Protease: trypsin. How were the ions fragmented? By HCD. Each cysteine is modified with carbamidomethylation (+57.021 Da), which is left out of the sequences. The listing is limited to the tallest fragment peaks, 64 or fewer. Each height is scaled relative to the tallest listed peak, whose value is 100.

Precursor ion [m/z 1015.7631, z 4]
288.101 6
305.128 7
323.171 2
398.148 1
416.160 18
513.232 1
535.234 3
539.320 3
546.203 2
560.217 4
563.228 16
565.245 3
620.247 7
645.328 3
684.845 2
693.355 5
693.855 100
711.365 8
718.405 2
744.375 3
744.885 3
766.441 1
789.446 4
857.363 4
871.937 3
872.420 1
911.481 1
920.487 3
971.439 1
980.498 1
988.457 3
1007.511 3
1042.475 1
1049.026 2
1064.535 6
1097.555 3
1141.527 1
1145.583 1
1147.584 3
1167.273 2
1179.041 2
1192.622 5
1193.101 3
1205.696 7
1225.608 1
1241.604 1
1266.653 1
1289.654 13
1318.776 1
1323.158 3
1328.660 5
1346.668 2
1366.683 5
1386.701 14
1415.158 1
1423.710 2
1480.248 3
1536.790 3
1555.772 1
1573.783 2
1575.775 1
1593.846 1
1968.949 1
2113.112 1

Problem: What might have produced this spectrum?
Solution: [+42.0106]-MNQFGPSALINLSNFSSIKPEPASTPPQGSMANSTAVVK [confident, 99%]

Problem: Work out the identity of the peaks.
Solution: b2 (288.10); int PPQ (323.17); b3-18 (398.15); b3 (416.16); a4 (535.23); b4-17 (546.20); b4 (563.23); b5 (620.25); y13^2 (645.33); y14-18^2 (684.85); y14^2 (693.86); y7 (718.41); y15^2 (744.38); y8 (789.45); b8-18 (857.36); y18^2 (871.94); y9 (920.49); b9-17 (971.44); b9 (988.46); y10 (1007.51); y21^2 (1049.03); y11 (1064.54); y34^3 (1147.58); y13 (1289.65); y26^2 (1323.16); b12 (1328.66); y27^2 (1366.68); y14 (1386.70); y29^2 (1480.25); y30^2 (1536.79); y20 (1968.95)

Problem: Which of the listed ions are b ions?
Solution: b2, b3, b4, b5, b9 and b12.